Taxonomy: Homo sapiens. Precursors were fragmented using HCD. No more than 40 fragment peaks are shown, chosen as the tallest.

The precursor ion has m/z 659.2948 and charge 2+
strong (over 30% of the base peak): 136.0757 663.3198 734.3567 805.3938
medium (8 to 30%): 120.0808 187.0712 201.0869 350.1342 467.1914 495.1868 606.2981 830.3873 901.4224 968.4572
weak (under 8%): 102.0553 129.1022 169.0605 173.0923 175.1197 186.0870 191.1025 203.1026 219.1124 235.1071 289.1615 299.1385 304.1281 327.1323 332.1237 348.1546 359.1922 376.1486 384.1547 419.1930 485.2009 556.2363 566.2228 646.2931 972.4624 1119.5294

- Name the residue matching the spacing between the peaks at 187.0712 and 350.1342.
  The match is tyrosine (Y): gap 163.0630, residue mass 163.0633.

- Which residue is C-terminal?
  That is arginine (R).

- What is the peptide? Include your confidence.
  1. EGYYAAGPGYGGR - 0.99

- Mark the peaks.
  y1 = 175.1197 | y3 = 289.1615 | y6 = 606.2981 | y7 = 663.3198 | y8 = 734.3567 | y9 = 805.3938 | y10 = 968.4572 | b2 = 187.0712 | b3 = 350.1342 | y7-NH3 = 646.2931 | b2-H2O = 169.0605 | b3-H2O = 332.1237 | b4-H2O = 495.1868 | b5-H2O = 566.2228 | a1 = 102.0553 | internal-YA = 235.1071 | internal-YY-CO = 299.1385 | internal-YY = 327.1323 | internal-GYY = 384.1547 | immonium Y = 136.0757

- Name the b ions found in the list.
  b2 and b3.